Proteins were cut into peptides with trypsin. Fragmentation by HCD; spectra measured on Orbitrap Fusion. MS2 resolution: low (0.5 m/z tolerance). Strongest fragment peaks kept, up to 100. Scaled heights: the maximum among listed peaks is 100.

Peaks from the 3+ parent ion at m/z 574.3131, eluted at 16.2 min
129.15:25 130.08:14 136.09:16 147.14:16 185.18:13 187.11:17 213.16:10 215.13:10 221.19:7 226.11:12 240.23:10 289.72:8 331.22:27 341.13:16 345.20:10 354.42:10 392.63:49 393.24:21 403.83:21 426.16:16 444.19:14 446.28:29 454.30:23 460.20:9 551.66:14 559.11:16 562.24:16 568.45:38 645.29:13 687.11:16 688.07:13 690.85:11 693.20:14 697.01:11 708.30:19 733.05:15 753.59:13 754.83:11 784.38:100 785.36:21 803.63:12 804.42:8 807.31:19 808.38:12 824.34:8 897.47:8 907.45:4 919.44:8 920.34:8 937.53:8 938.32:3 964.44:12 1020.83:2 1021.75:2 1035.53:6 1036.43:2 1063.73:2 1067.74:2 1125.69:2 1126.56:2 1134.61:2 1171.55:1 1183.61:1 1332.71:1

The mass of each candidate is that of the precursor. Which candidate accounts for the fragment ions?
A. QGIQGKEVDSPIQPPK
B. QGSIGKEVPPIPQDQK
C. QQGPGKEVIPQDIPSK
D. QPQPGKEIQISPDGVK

C: QQGPGKEVIPQDIPSK. b and y ions matched to peaks: 3 for A, 2 for B, 12 for C and 3 for D.

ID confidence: confident
Fragment matches: y1 147.14; y3 331.22; y4 444.19; y5 559.11; y7 784.38; y7^2+ 392.63; y8 897.47; y10 1125.69; y14^2+ 733.05; b8 824.34; b9 937.53; y4-H2O 426.16; b6-H2O^2+ 289.72; b7-NH3 708.30; b8-H2O^2+ 403.83; b9-H2O 919.44; b9-H2O^2+ 460.20; y1-H2O or b2^2+ 129.15; y6 or b13-H2O^2+ 687.11; precursor-H2O^3+ 568.45; y7 M+1 785.36